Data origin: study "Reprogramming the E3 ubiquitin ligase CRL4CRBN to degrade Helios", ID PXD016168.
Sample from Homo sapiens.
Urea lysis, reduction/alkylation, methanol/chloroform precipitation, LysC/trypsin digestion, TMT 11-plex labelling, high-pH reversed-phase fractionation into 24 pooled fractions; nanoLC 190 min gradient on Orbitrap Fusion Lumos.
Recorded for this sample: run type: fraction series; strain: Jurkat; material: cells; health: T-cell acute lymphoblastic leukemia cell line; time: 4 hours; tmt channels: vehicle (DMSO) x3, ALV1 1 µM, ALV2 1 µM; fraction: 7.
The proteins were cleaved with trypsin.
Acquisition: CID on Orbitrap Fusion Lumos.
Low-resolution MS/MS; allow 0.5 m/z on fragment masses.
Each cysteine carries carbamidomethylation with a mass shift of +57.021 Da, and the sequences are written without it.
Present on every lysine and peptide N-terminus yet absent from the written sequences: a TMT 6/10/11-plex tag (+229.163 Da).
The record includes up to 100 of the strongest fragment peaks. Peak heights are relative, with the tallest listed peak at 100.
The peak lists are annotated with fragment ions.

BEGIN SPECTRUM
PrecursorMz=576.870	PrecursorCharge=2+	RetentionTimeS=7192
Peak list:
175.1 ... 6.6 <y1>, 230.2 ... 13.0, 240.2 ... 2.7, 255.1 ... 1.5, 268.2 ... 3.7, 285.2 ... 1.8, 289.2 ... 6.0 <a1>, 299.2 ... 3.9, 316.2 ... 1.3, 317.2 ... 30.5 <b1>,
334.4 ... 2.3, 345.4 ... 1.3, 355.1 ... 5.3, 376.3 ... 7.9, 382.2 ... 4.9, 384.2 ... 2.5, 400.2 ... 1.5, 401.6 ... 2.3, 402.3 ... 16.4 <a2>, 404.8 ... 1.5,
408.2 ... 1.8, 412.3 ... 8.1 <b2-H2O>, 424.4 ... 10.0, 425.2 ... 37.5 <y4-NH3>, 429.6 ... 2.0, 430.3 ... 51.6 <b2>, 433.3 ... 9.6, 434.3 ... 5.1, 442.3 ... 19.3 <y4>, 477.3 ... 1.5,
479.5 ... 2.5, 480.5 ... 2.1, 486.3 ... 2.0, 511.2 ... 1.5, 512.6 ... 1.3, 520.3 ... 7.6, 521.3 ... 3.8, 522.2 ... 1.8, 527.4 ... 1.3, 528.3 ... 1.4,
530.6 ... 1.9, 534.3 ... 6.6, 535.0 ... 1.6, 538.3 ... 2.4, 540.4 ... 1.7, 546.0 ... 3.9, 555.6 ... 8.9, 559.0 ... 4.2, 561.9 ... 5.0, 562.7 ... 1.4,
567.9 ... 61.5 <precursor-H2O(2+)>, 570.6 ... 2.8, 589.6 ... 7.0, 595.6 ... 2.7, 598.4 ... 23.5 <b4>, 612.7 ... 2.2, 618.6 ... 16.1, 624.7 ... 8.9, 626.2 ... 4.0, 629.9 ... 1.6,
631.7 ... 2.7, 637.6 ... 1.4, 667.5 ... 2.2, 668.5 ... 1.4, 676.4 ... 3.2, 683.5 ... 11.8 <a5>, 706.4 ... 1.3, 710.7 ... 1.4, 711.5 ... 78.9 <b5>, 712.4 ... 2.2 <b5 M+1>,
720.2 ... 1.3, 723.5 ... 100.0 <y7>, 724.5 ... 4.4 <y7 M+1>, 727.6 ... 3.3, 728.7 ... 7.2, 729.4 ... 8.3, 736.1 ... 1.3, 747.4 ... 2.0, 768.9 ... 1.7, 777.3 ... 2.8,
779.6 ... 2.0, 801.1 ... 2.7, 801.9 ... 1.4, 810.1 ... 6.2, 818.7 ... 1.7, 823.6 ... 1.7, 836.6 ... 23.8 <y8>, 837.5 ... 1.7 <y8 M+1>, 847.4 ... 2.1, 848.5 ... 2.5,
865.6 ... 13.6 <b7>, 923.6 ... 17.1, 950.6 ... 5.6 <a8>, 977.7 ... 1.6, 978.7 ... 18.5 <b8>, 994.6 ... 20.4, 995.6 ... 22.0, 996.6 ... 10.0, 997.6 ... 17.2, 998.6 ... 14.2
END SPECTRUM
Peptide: SLPALPGIR
ID confidence: near certain
Bond coverage: 6 of 8